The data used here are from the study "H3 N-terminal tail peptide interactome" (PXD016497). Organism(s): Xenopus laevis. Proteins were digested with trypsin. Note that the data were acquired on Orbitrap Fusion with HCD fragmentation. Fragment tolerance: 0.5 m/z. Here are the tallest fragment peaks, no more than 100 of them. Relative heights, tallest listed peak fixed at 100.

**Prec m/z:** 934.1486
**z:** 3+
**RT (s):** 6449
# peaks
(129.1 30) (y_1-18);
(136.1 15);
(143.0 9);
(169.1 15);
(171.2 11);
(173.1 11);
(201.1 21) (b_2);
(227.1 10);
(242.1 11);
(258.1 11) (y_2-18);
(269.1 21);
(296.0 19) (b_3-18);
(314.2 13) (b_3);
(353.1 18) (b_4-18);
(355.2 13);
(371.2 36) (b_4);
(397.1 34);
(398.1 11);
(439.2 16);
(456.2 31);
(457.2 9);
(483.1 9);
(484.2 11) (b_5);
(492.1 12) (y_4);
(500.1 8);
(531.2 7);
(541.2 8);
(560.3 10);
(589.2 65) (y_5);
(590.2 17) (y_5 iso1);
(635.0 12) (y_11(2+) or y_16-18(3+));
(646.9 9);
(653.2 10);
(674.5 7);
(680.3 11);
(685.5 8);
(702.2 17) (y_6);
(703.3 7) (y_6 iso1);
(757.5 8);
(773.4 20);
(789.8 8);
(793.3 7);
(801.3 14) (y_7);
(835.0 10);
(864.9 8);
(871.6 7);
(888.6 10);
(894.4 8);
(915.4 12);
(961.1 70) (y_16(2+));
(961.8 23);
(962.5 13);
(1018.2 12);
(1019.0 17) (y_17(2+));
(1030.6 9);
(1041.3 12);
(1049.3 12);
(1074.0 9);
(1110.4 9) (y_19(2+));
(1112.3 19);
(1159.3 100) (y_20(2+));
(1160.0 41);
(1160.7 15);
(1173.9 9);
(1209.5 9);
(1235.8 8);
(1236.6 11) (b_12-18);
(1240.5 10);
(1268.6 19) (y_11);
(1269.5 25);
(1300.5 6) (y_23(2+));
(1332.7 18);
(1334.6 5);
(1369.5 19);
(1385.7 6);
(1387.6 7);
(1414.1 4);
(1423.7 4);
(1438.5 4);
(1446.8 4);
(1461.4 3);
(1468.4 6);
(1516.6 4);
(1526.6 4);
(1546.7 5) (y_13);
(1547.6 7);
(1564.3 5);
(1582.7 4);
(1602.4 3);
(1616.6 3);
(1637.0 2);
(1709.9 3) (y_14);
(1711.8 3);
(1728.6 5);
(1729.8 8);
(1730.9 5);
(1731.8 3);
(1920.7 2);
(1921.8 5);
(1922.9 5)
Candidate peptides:
1. EALGLPAIDPNYYDPEKIVLPSEEK [confident, 99%]
Modifications: none | Molecular formula: C128H198N28O42 | Theoretical neutral mass: 2799.4218 Da | Precursor mass error: +0.8 ppm | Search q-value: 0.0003 | Observed mass: 2799.424 Da